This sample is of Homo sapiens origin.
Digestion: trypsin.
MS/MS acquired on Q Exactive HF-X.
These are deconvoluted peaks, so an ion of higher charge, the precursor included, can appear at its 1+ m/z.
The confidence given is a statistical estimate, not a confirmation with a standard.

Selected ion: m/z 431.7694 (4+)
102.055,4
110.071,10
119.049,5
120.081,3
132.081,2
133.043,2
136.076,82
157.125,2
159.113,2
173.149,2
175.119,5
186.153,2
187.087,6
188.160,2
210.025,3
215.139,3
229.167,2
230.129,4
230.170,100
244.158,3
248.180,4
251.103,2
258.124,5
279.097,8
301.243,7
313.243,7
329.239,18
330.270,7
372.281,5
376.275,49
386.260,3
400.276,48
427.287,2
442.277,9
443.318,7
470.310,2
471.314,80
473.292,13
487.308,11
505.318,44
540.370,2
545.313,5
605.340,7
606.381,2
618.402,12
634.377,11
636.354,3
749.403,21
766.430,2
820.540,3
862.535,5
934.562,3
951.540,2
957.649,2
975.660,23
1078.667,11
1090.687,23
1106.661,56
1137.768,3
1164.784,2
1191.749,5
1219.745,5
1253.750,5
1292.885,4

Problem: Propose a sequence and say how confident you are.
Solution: [+229.1629]-VAAYDK[+229.1629]LEK[+229.1629], firm

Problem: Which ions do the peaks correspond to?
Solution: 376.28 [y1], 505.32 [y2], 618.40 [y3], 975.66 [y4], 1090.69 [y5], 1253.75 [y6], 329.24 [b1], 400.28 [b2], 471.31 [b3], 634.38 [b4], 749.40 [b5], 1106.66 [b6], 1219.75 [b7], 487.31 [y2-H2O], 244.16 [y2-H2O²⁺], 957.65 [y4-H2O], 301.24 [a1], 372.28 [a2], 443.32 [a3], 606.38 [a4], 1078.67 [a6], 1191.75 [a7], 862.54 [prec²⁺], 251.10 [internal YD-CO], 279.10 [internal YD], 473.29 [internal DK[+229.1629]], 636.35 [internal YDK[+229.1629]], 102.06 [immonium E], 136.08 [immonium Y], 230.17 [cleaved tag]

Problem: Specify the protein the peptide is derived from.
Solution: Myosin-9 (MYH9, P35579), residues 1405 to 1413.

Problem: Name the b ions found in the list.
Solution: b1, b2, b3, b4, b5, b6 and b7.